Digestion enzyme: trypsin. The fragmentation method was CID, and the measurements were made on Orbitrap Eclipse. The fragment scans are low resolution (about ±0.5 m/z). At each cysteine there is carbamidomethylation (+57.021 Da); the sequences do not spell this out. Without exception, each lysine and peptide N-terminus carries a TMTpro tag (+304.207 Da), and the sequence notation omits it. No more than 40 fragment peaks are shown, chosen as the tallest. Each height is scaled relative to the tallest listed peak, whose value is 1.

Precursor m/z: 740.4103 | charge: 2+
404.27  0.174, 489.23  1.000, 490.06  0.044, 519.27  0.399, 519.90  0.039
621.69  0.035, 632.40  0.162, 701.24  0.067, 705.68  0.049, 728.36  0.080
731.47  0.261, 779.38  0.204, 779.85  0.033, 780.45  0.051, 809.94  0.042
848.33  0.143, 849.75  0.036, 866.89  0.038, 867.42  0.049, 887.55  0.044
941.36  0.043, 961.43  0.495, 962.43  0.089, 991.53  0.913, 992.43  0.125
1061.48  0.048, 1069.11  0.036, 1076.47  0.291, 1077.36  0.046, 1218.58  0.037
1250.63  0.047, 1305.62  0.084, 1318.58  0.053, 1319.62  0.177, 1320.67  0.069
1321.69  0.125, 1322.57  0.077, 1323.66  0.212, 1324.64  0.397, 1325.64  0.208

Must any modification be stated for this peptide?
No modifications to list.

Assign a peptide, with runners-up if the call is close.
1. VDIFPDGGISR (99%)

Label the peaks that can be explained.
{"y(5)+": 489.23, "y(7)+": 701.24, "y(8)+": 848.33, "y(9)+": 961.43, "y(10)+": 1076.47, "b(1)+": 404.27, "b(2)+": 519.27, "b(3)+": 632.40, "b(4)+": 779.38, "b(6)+": 991.53, "b(9)+": 1218.58, "b(10)+": 1305.62, "p-H2O++": 731.47, "y(5)+ 13C": 490.06, "y(9)+ 13C": 962.43, "b(6)+ 13C": 992.43, "y(10)+ 13C": 1077.36}

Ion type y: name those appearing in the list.
y5, y7, y8, y9 and y10.

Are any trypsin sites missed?
No missed sites.